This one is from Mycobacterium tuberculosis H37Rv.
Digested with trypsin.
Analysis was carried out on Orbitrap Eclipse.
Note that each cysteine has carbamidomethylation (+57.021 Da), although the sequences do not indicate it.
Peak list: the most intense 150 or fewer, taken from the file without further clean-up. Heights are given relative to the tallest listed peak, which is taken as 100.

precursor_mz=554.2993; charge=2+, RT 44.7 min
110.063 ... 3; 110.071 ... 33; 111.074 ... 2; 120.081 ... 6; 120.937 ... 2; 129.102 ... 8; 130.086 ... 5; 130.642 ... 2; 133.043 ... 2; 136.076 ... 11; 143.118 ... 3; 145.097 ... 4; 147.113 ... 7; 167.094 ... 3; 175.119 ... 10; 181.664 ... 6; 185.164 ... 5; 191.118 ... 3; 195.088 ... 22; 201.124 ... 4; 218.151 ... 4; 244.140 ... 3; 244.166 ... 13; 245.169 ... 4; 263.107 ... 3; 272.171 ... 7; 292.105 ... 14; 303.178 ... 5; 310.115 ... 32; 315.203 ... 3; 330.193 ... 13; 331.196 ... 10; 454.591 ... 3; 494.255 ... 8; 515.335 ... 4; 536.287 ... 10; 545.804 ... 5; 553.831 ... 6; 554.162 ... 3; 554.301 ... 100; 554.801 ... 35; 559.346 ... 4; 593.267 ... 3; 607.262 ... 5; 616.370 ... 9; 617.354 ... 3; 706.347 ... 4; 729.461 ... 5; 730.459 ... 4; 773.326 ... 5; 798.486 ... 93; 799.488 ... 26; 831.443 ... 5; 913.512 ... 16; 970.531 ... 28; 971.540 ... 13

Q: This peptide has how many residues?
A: 10 residues.

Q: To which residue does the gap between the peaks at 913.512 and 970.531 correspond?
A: The two peaks differ by 57.019; this matches glycine (G), residue mass 57.021.

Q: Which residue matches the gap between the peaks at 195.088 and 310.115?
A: They sit 115.027 apart, and that matches aspartate (D) (residue mass 115.027).

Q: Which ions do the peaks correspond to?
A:
  175.119 y1 +R
  515.335 y4 +LQV
  798.486 y7 +PSV
  913.512 y8 +D
  970.531 y9 +G
  195.088 b2 +HG
  310.115 b3 +D
  593.267 b6 +PSV
  706.347 b7 +L
  292.105 b3-H2O
  167.094 a2
  554.301 p++
  110.071 imm(H)
  111.074 imm(H) isotope
  554.801 p++ isotope
  799.488 y7 isotope
  971.540 y9 isotope

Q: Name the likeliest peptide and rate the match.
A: HGDPSVLQVR (99%)

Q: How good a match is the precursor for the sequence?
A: Taking 554.2989 as the calculated m/z, the error equals +0.7 ppm.

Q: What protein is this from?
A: Possible oxidoreductase FadB5 (fadB5, O07721), residues 9 to 18.

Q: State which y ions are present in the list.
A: y1, y4, y7, y8 and y9.

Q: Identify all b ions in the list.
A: b2, b3, b6 and b7.